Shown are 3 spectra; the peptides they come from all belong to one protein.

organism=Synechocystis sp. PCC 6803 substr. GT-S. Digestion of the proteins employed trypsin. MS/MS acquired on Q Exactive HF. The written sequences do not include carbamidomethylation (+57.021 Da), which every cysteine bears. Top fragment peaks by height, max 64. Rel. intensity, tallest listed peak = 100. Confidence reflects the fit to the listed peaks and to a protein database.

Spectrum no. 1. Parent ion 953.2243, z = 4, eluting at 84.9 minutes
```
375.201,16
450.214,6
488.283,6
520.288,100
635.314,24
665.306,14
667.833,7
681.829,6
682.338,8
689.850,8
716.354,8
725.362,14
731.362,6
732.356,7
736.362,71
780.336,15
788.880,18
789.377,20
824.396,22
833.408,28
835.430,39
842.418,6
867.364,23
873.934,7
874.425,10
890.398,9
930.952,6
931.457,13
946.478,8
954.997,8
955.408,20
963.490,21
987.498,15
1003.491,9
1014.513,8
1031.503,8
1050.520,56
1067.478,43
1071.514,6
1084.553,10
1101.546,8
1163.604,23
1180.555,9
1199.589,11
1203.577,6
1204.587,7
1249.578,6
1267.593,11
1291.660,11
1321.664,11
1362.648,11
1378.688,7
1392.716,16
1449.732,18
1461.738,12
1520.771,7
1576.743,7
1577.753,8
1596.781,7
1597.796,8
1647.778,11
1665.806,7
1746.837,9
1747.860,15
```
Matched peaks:
375.201: b3
520.288: y4
635.314: y5
681.829: b12++
731.362: b13++
736.362: y6
788.880: b14++
789.377: b14++ 13C
824.396: b15++
835.430: y7
873.934: b16++
930.952: b17++
931.457: b17++ 13C
963.490: y8
987.498: b18++
1050.520: y9
1084.553: b10
1163.604: y10
1199.589: b11
1291.660: y11
1362.648: b12
1392.716: y12
1520.771: y13
1576.743: b14
1577.753: b14 13C
1647.778: b15
1746.837: b16
Assignment: LNFMGSAHLIDYVDAVNLSSAAQTQLSQVTDPTFR, probability 99%

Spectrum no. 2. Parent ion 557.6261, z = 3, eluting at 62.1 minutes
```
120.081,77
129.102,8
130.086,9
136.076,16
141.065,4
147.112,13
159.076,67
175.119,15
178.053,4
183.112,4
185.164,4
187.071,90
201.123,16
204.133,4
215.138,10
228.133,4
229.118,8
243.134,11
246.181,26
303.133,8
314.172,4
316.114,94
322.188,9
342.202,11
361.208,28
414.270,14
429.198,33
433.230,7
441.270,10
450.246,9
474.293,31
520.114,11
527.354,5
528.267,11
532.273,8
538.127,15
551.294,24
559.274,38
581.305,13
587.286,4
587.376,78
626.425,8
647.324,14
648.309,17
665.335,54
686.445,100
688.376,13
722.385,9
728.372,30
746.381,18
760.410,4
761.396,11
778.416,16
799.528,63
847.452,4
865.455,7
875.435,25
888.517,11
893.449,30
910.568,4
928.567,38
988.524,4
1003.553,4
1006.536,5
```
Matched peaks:
120.081: immonium F
175.119: y1
201.123: a2
229.118: b2
322.188: y2
450.246: y3
528.267: y8-NH3++
551.294: y4
581.305: b5-H2O
647.324: y5-H2O
648.309: y5-NH3
665.335: y5
728.372: b6-H2O
746.381: b6
760.410: y6-H2O
761.396: y6-NH3
778.416: y6
865.455: a7
875.435: b7-H2O
893.449: b7
988.524: b8-H2O
1006.536: b8
Assignment: EVVRDFFLNTQFR, probability 99%

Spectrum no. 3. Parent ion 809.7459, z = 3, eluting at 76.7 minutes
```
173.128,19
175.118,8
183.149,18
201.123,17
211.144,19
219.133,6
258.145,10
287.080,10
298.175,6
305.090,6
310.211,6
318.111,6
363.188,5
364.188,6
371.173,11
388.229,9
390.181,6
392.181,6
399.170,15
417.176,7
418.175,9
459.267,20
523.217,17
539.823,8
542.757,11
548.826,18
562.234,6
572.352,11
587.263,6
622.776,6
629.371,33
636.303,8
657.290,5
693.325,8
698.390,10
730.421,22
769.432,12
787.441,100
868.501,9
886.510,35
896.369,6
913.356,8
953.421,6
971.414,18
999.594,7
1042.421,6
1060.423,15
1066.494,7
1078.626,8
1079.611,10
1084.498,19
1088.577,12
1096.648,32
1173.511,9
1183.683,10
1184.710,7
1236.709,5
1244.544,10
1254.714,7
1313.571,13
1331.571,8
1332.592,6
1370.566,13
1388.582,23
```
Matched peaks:
173.128: a2
175.118: y1
183.149: int PL-CO
201.123: b2
211.144: int PL
258.145: int VGT
298.175: int SPL
310.211: int PLV
364.188: b3
388.229: y3
459.267: y4
539.823: y11-H2O++
548.826: y11++
572.352: y5
629.371: y6
730.421: y7
769.432: y8-H2O
787.441: y8
868.501: y9-H2O
886.510: y9
913.356: b8
999.594: y10
1042.421: b9-H2O
1060.423: b9
1078.626: y11-H2O
1079.611: y11-NH3
1096.648: y11
1173.511: b10
1183.683: y12
1236.709: y13-H2O
1244.544: b11
1254.714: y13
1313.571: b12-H2O
1331.571: b12
Assignment: SLYSDEM(+15.99)AFLASPLVGTGIAVNR, probability 99%

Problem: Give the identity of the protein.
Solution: Uncharacterized protein sll1526 (sll1526, P74360).

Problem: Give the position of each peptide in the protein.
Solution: LNFMGSAHLIDYVDAVNLSSAAQTQLSQVTDPTFR (246-280), EVVRDFFLNTQFR (281-293), SLYSDEMAFLASPLVGTGIAVNR (416-438).

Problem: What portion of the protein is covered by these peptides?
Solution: 14% of the sequence (71 out of 506 residues).